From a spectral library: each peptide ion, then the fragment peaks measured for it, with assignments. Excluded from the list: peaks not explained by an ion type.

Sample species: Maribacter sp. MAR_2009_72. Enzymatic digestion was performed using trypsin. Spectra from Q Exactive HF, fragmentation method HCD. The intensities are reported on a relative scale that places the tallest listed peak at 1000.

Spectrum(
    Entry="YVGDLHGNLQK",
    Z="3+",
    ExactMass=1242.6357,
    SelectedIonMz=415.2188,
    peak_mz=np.array([86.097,101.071,110.071,129.102,130.086,136.075,147.112,235.144,242.149,251.150,258.144,263.139,272.124,340.180,348.693,388.256,405.235,422.213,423.201,462.745,491.257,540.797,559.318,679.354,696.373]),
    h=np.array([227,54,128,256,135,1000,191,455,40,36,70,31,48,56,165,37,108,34,31,29,103,41,144,31,91]),
    label=["Imm-L/I","Imm-Q","Imm-H","y1-H2O","y1-NH3","Imm-Y","y1","a2","internal LQ","internal LH","y2-NH3","b2","internal VGD","y6-NH3^2","y6^2","y3","y7^2","internal LHGN","internal GDLH","y8^2","y9^2","y10^2","y5","y6-NH3","y6"]
)
Match probability: 99%